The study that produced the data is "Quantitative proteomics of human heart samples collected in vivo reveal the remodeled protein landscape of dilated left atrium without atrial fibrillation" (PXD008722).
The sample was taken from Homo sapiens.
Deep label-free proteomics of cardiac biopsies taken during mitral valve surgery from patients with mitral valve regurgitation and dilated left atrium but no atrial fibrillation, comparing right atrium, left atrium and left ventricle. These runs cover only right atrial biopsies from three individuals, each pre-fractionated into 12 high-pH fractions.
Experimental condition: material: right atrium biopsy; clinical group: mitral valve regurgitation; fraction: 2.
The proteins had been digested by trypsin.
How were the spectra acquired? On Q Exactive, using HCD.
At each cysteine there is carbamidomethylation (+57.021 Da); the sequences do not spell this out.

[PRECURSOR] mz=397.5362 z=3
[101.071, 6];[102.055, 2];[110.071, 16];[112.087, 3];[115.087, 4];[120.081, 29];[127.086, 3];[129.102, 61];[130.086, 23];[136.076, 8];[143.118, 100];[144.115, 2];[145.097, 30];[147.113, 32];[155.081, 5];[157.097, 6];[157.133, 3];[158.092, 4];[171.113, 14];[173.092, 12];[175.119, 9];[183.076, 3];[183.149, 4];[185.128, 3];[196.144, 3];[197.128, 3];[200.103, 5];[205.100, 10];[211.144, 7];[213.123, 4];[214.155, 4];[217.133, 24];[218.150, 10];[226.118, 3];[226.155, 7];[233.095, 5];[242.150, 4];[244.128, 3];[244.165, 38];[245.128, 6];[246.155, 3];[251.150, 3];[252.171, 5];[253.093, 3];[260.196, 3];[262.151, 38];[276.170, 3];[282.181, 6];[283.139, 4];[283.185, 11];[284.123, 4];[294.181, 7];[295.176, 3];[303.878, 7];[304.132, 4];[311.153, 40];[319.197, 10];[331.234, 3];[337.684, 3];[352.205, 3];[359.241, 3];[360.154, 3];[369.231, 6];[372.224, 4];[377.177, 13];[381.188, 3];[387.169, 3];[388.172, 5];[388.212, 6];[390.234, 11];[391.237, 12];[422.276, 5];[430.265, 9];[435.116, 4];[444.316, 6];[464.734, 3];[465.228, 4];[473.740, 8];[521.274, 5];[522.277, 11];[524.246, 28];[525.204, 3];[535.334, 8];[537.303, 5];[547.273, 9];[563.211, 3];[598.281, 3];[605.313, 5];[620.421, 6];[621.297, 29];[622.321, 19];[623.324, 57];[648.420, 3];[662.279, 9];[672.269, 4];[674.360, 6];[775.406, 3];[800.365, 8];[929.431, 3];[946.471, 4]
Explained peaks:
147.113 y1
294.181 y2
422.276 y3
537.303 y4
674.360 y5
337.684 y5²⁺
775.406 y6
388.212 y6²⁺
946.471 y8
473.740 y8²⁺
547.273 y9²⁺
245.128 b2
129.102 y1-H2O
130.086 y1-NH3
276.170 y2-H2O
464.734 y8-H2O²⁺
465.228 y8-NH3²⁺
217.133 a2
110.071 immonium H
120.081 immonium F
Sequence: PFGNTHN(deam)KFK
Probability: 0.99
Other possibilities: none close
Elemental formula: C55H79N15O15; Precursor mass error: -1.0 ppm; Explained intensity: 25%; Species: Homo sapiens; Residues whose order the peaks leave open: G3-N4